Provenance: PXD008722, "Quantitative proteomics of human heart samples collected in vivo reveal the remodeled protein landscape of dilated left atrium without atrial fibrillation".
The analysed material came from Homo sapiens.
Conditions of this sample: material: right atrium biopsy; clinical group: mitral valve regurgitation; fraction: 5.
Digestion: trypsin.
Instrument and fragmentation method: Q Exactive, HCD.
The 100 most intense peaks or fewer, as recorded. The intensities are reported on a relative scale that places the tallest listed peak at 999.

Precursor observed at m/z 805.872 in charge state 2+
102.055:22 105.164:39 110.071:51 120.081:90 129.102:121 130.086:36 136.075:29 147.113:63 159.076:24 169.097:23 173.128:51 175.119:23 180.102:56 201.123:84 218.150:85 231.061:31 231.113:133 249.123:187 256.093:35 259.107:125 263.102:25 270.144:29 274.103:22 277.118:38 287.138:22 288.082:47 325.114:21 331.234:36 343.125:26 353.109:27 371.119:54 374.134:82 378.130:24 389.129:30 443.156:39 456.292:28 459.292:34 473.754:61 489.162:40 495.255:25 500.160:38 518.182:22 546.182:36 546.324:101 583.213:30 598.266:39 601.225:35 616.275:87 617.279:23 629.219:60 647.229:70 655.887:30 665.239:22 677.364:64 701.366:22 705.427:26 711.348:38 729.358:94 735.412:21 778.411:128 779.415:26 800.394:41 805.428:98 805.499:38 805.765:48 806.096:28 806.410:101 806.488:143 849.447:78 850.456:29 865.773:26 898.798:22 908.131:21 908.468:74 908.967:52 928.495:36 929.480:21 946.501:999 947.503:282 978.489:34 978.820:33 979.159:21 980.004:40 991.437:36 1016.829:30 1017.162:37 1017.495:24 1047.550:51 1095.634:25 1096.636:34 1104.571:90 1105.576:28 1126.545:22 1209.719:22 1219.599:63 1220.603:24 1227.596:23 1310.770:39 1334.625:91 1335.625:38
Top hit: EFDDGTPATMSQIAK 99%
Monoisotopic mass: 1609.7294 Da
Explained intensity: 63%
Cleavages seen: 13 of 14
Protein match: Cytochrome c1, heme protein, mitochondrial (CYC1, P08574)
Protein positions: 254-268
Species: Homo sapiens
Neutral mass: 1609.729 Da
Peptide ends: one end was not made by the enzyme
Order not shown by the fragments: E1-F2
Matched peaks: 102.055 (a1); 120.081 (imm(F)); 129.102 (y1-18); 130.086 (y1-17); 147.113 (y1); 159.076 (int GT); 169.097 (int PA); 201.123 (y2-17); 218.150 (y2); 231.061 (int DD); 249.123 (a2); 256.093 (int DGT-18); 259.107 (b2-18); 263.102 (int FD); 270.144 (int TPA); 274.103 (int DGT); 277.118 (b2); 288.082 (int DDG); 331.234 (y3); 374.134 (b3-18); 378.130 (int FDD); 389.129 (int DDGT); 459.292 (y4); 473.754 (y9^2+); 489.162 (b4-18); 546.182 (b5-18); 546.324 (y5); 616.275 (int PATMSQ); 617.279 (int PATMSQ 13C); 647.229 (b6-18); 665.239 (b6); 677.364 (y6); 778.411 (y7); 779.415 (y7 13C); 849.447 (y8); 850.456 (y8 13C); 928.495 (y9-18); 929.480 (y9-17); 946.501 (y9); 947.503 (y9 13C); 1047.550 (y10); 1104.571 (y11); 1105.576 (y11 13C); 1219.599 (y12); 1220.603 (y12 13C); 1334.625 (y13); 1335.625 (y13 13C)